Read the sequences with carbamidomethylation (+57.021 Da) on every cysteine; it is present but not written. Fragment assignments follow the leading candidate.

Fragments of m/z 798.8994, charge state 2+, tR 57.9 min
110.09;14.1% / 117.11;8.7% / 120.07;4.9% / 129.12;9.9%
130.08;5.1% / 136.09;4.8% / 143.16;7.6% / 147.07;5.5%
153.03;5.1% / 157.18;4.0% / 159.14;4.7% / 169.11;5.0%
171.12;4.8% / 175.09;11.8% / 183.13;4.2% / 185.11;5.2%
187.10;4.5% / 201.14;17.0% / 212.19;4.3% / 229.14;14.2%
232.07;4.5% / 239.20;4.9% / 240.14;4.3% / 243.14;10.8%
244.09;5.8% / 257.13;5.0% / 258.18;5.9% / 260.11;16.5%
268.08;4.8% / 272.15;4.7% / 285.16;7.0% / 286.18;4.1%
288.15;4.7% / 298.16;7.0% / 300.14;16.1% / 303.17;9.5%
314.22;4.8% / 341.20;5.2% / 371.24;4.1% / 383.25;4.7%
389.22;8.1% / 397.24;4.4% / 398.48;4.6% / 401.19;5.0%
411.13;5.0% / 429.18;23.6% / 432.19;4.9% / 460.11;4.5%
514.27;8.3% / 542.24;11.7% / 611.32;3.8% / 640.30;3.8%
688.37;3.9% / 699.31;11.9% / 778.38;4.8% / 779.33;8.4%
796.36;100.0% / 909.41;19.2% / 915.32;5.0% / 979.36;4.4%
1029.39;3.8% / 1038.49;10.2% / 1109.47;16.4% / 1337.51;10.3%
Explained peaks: y1 +R at 175.09, y2 +Q at 303.17, y3 +E at 432.19, y6 +PGI at 699.31, y7 +P at 796.36, y8 +L at 909.41, y9 +E at 1038.49, y10 +A at 1109.47, y12 +PM at 1337.51, b2 +VC at 260.11, y2-H2O at 285.16, y7-H2O at 778.38, y7-NH3 at 779.33, a2 at 232.07, a4 at 460.11
First choice: VCPMAELPPGIEQR (near certain)
Modifications: only the fixed ones; Calculated mass: 1595.7800 Da; Precursor mass error: +2.7 ppm; Matched intensity: 42%; Cleavages seen: 9 of 13; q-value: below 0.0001; Observed mass: 1595.784 Da; Residues the ladder does not order: V1-C2, P3-M4, P9-I11

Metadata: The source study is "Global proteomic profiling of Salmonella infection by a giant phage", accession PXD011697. The sample originates from Salmonella phage SPN3US. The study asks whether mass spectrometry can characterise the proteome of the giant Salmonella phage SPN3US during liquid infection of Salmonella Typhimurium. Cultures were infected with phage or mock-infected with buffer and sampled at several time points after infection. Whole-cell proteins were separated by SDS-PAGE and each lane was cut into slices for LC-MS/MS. Proteins were cut into peptides with trypsin. Mass spectrometer: Orbitrap Fusion Lumos. Fragment tolerance: 0.5 m/z.